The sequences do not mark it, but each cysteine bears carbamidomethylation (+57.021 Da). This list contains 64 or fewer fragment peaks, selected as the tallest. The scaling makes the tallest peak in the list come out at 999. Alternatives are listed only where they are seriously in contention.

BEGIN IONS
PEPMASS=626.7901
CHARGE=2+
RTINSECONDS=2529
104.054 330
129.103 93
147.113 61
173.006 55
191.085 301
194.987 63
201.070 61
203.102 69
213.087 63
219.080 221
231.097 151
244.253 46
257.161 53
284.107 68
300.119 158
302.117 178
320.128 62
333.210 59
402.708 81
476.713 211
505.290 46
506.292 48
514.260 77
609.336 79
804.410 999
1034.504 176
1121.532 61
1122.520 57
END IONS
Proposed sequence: MSTEPSDTASVK, secure, 99%
PTMs: none
Chemical formula: C50H85N13O22S
Explained intensity: 80%
Cleavages seen: 6 of 11
Neutral mass: 1251.566 Da
Order not shown by the fragments: P5-A9, S10-V11
Assignments: imm(M) = 104.054 | y(1)-H2O = 129.103 | y(1) = 147.113 | a(2) = 191.085 | b(2)-H2O = 201.070 | TE-CO internal = 203.102 | TE-H2O internal = 213.087 | b(2) = 219.080 | TE internal = 231.097 | PSD internal = 300.119 | b(3)-H2O = 302.117 | b(3) = 320.128 | y(3) = 333.210 | y(8)^2+ = 402.708 | y(8) = 804.410 | y(10) = 1034.504 | y(11) = 1121.532

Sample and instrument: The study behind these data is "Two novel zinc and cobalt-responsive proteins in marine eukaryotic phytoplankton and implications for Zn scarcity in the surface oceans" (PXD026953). Sample conditions: organism: Thalassiosira pseudonana; strain: CCMP1335; material: whole cells; treatment: zinc added (no cobalt); time: log phase; medium: EDTA-buffered trace metal seawater medium. Proteins were digested with trypsin. The peptides were measured on Q Exactive.